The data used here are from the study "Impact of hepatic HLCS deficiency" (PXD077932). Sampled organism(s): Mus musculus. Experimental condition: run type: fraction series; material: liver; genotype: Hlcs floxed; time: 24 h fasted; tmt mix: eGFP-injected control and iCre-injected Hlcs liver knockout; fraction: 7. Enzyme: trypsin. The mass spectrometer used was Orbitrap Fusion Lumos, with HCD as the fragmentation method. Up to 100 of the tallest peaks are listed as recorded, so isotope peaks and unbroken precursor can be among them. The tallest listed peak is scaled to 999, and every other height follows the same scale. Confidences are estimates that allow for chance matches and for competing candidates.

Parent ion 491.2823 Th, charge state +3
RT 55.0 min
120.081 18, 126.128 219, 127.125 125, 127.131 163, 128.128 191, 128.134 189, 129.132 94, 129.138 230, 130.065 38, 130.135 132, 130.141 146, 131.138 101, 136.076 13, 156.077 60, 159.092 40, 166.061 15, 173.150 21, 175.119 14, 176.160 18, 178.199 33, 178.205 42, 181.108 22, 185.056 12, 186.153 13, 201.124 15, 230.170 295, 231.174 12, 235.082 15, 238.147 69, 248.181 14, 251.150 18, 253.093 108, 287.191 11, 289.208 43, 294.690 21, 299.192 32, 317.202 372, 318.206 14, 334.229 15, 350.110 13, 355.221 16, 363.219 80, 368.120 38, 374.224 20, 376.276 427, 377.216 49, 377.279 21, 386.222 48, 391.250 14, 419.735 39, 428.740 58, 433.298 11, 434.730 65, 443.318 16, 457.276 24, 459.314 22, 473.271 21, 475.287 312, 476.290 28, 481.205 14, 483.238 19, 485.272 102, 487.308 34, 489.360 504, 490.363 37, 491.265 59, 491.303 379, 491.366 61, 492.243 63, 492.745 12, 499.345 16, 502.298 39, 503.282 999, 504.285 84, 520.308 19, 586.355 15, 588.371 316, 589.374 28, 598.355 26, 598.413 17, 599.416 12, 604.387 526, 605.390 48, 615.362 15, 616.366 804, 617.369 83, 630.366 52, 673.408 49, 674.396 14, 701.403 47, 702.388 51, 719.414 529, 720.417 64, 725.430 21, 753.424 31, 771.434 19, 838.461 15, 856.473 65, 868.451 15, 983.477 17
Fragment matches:
126.128  tag reporter
127.125  tag reporter
127.131  tag reporter
128.128  tag reporter
128.134  tag reporter
129.132  tag reporter
129.138  tag reporter
130.135  tag reporter
130.141  tag reporter
131.138  tag reporter
159.092  immonium W
230.170  tag ion
231.174  tag ion 13C
251.150  LH internal
253.093  HN(deam) internal
289.208  a1
317.202  b1
318.206  b1 13C
368.120  HN(deam)D internal
376.276  y1
377.216  b4++
377.279  y1 13C
419.735  y5-H2O++
428.740  y5++
434.730  b5++
475.287  a2
476.290  a2 13C
481.205  LHN(deam)D internal
483.238  b6-H2O++
489.360  y2
490.363  y2 13C
503.282  b2
504.285  b2 13C
588.371  a3
589.374  a3 13C
598.355  b3-H2O
604.387  y3
605.390  y3 13C
616.366  b3
617.369  b3 13C
701.403  y4-H2O
702.388  y4-NH3
719.414  y4
720.417  y4 13C
725.430  a4
753.424  b4
838.461  y5-H2O
856.473  y5
868.451  b5
983.477  b6
Peptide: (tmt)-SWLHN(deam)DLK(tmt)
Estimated probability: 99%
Could also be: none
Mods: a TMT 6/10/11-plex tag on the N-terminus, deamidation on N5 and a TMT 6/10/11-plex tag on K8
Theoretical neutral mass: 1470.8237 Da
Error: +1.0 ppm
Explained intensity: 82%
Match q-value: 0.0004
From protein: NADH-ubiquinone oxidoreductase 75 kDa subunit, mitochondrial (Ndufs1, Q91VD9)
Location: 421-428
Neutral mass: 1470.825 Da